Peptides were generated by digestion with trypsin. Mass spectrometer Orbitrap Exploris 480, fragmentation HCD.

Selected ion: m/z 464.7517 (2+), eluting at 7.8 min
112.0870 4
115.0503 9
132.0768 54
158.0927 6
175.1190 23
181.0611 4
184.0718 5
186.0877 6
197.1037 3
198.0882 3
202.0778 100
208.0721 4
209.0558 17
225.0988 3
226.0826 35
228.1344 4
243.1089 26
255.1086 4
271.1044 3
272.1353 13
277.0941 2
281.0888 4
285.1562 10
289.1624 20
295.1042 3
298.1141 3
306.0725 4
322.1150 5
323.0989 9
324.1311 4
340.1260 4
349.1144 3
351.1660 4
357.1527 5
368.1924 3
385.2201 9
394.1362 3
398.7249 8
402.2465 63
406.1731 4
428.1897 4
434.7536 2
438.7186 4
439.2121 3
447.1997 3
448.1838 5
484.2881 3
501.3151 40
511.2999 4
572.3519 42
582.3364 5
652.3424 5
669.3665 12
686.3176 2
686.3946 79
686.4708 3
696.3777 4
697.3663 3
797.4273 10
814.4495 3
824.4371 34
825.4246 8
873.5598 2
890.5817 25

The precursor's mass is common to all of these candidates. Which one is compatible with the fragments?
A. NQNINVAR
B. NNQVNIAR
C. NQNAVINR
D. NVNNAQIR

C: NQNAVINR.

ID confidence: 99%
Matched peaks:
175.12	y_1
289.16	y_2
402.25	y_3
501.32	y_4
572.35	y_5
686.39	y_6
814.45	y_7
243.11	b_2
357.15	b_3
428.19	b_4
158.09	y_1-NH3
272.14	y_2-NH3
385.22	y_3-NH3
484.29	y_4-NH3
669.37	y_6-NH3
797.43	y_7-NH3
225.10	b_2-H2O
226.08	b_2-NH3
340.13	b_3-NH3
186.09	int(NA)
228.13	int(IN)
285.16	int(NAV)
112.09	R-NH3 immonium